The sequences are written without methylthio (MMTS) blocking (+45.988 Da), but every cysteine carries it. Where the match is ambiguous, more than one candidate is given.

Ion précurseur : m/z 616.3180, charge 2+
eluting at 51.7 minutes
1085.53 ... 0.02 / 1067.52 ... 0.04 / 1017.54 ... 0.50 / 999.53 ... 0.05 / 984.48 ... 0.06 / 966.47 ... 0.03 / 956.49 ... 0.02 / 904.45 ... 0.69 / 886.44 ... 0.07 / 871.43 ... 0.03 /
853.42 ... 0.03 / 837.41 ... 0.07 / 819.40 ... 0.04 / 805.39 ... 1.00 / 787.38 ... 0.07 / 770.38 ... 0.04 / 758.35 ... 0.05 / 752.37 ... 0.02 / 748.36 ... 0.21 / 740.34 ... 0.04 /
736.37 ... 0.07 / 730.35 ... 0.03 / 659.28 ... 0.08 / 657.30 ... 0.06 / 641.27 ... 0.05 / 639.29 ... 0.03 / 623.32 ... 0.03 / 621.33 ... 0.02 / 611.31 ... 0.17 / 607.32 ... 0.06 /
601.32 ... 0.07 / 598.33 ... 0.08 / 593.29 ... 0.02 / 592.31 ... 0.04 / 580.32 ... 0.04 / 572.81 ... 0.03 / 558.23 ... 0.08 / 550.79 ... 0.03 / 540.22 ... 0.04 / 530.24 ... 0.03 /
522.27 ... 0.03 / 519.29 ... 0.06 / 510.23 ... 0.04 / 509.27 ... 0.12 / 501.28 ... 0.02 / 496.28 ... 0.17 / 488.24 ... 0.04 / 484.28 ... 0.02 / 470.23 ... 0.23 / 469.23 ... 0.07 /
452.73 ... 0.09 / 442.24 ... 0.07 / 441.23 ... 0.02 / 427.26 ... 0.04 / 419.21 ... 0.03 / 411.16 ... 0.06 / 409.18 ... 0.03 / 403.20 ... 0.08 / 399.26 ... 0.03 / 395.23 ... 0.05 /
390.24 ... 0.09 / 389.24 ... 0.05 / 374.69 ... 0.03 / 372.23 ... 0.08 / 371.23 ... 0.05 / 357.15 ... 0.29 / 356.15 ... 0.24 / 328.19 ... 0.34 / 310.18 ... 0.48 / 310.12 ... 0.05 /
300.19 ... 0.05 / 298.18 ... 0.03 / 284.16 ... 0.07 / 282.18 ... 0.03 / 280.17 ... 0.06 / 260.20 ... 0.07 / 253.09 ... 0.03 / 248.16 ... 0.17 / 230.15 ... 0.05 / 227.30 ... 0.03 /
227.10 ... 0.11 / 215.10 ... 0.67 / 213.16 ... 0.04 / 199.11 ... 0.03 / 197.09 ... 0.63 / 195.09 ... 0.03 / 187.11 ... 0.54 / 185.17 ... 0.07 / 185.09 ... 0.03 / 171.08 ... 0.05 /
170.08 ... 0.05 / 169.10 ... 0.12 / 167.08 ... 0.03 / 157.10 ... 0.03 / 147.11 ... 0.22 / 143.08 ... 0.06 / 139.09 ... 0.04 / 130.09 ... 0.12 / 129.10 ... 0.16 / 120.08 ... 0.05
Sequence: [Delta:H(2)C(2)]-STLVGHDTFTK - moderate
Measured neutral mass: 1230.621 Da
What each peak is:
120.08,immonium F
129.10,y1-18
130.09,y1-17
147.11,y1
157.10,int VG
185.17,int LV-28
187.11,a2
195.09,int GH
197.09,b2-18
213.16,int LV
215.10,b2
230.15,y2-18
248.16,y2
253.09,int HD
300.19,a3
310.12,int GHD
310.18,b3-18
328.19,b3
371.23,int TLVG
374.69,y6^2
395.23,y3
399.26,a4
403.20,y7^2
409.18,int VGHD
411.16,int GHDT
419.21,b8^2
427.26,b4
452.73,y8^2
484.28,b5
496.28,y4
509.27,y9^2
550.79,y10-18^2
593.29,y5-18
607.32,prec-18^2
611.31,y5
621.33,b6
730.35,y6-18
736.37,b7
748.36,y6
787.38,y7-18
805.39,y7
819.40,b8-18
837.41,b8
886.44,y8-18
904.45,y8
956.49,a9
966.47,b9-18
984.48,b9
999.53,y9-18
1017.54,y9
1067.52,b10-18
1085.53,b10

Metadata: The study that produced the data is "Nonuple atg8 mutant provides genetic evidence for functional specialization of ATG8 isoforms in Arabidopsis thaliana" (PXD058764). Origin (species): Arabidopsis thaliana. Sample details: strain: Col-0; material: seedlings, 7-day-old; extract: streptavidin pull-down of biotinylated proteins, on-bead trypsin digest. Protease for the digest: trypsin. Mass spectrometer Orbitrap Exploris 480, fragmentation HCD.